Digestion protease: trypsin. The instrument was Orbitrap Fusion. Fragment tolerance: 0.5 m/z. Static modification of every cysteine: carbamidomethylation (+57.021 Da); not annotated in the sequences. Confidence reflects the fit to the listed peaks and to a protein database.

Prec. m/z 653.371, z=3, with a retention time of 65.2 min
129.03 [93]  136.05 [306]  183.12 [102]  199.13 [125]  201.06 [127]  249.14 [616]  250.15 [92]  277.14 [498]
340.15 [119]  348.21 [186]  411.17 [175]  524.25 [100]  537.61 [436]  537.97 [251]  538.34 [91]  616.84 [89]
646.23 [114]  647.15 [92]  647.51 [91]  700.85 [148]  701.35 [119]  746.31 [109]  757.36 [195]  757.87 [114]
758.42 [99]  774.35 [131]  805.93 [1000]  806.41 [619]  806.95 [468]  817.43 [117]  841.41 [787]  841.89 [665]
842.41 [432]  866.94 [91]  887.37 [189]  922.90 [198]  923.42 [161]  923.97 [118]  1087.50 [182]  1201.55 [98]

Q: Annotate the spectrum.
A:
- y15++, 805.93
- y16++, 841.41
- a2, 249.14
- b2, 277.14
- y15+++, 537.61
- imm(Y), 136.05
- y17++, 922.90
- y8, 887.37
- b3, 348.21
- y10, 1087.50
- y13++, 700.85
- y7, 774.35
- y2-NH3, 201.06
- y14++, 757.87
- y6, 646.23
- y1-H2O, 129.03
- prec-H2O+++, 647.51

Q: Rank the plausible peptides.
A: IYAPLEALSIIKENANAK (99%)

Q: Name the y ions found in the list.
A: y6, y7, y8, y10, y13, y14, y15, y16 and y17.

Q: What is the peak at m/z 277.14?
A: For m/z 277.14, the assignment is b2: the first 2 residues (IY), charge 1+.

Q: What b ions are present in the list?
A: b2 and b3.